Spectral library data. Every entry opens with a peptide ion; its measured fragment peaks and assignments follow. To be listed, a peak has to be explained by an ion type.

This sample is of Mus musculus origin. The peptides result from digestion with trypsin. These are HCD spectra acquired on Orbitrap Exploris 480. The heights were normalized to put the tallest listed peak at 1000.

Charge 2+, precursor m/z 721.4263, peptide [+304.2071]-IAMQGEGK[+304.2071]
305.216:530 whole tag
390.306:595 a1
418.301:1000 b1
451.323:230 y1
461.345:70 a2
489.339:715 b2
508.345:504 y2
592.386:132 a3
620.380:384 b3
637.384:159 y3
694.410:467 y4
748.440:327 b4
804.461:50 y5-H2O
805.457:150 b5
822.470:231 y5
906.512:50 a6
934.507:231 b6
953.511:332 y6
991.527:106 b7
1024.549:631 y7
Certainty: secure